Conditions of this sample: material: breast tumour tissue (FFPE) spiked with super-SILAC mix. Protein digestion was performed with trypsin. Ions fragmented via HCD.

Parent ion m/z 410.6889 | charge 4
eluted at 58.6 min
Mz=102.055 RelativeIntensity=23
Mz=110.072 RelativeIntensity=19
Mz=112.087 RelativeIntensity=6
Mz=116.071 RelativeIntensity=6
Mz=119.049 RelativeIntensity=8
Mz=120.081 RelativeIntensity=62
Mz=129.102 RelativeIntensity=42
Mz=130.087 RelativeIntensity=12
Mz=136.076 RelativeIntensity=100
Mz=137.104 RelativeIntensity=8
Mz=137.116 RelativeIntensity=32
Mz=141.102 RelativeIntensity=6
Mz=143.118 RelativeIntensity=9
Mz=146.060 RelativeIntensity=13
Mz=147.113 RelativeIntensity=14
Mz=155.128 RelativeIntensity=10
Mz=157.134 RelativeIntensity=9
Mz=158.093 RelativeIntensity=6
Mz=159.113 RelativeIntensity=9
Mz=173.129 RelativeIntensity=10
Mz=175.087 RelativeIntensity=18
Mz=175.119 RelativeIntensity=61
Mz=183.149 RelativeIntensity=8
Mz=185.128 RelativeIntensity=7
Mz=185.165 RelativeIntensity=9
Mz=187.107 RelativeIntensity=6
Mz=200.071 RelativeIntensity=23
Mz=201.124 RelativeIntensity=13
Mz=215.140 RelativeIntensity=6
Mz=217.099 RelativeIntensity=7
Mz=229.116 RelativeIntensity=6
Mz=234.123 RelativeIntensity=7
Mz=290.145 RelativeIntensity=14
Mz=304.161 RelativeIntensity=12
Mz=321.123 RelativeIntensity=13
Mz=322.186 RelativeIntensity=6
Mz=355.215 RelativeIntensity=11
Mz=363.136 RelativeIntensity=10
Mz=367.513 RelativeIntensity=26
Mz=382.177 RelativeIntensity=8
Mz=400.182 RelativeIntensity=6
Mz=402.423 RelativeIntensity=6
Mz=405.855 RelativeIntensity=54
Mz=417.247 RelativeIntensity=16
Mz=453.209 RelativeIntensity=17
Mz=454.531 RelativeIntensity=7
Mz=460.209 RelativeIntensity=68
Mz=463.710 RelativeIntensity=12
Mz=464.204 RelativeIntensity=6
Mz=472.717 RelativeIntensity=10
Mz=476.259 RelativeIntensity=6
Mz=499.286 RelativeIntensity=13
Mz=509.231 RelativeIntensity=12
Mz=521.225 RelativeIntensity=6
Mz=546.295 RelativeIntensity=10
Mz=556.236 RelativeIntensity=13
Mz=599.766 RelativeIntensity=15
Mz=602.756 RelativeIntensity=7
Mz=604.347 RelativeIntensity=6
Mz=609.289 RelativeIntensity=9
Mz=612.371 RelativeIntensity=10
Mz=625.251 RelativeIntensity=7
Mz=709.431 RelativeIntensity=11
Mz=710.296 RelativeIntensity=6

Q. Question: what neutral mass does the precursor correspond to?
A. The value is 1638.726 Da, the product of (m/z − 1.00728) and 4.

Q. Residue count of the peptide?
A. Peptide length = 12 residues.

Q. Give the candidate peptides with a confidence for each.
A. NFYDRYRGDYDR
Chance of being right: 99%
Other possibilities: -

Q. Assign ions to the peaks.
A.
112.087,imm(R-NH3)
120.081,imm(F)
136.076,imm(Y)
158.093,y1-NH3+
175.119,y1+
234.123,a2+
290.145,y2+
367.513,y8+++
382.177,y6-H2O++
405.855,y9+++
453.209,y3+
460.209,y10+++
463.710,y7-H2O++
464.204,y7-NH3++
472.717,y7++
509.231,y11+++
599.766,y9-NH3++
625.251,y5+